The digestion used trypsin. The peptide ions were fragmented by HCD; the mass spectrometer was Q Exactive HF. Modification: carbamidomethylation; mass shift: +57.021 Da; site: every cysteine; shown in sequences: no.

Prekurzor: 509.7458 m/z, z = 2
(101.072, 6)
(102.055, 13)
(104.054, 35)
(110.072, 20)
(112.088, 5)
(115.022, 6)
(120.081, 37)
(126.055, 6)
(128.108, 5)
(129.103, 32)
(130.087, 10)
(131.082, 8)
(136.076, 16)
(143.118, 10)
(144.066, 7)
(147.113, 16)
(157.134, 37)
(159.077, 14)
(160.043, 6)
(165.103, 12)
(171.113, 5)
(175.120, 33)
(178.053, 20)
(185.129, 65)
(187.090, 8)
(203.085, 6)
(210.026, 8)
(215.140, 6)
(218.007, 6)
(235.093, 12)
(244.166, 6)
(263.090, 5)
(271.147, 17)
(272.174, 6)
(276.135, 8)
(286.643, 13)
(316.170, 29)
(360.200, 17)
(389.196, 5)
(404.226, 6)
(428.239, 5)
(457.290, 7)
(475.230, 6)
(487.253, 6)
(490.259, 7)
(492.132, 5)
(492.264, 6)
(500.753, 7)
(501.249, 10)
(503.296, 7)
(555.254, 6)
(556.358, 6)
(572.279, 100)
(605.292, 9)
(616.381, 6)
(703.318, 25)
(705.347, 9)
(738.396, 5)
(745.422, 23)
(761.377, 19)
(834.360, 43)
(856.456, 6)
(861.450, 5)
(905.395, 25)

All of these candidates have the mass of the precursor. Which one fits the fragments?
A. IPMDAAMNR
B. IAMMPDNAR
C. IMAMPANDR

B, which is IAMMPDNAR.

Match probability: 0.99
Explained peaks: {"572.28": "y(5)", "185.13": "b(2)", "834.36": "y(7)", "157.13": "a(2)", "104.05": "imm. M", "175.12": "y(1)", "316.17": "b(3)", "703.32": "y(6)", "905.40": "y(8)", "360.20": "y(3)", "286.64": "y(5)^2", "235.09": "int MM-CO", "555.25": "y(5)-NH3", "475.23": "y(4)", "203.09": "int AM", "112.09": "imm. R-NH3", "263.09": "int MM"}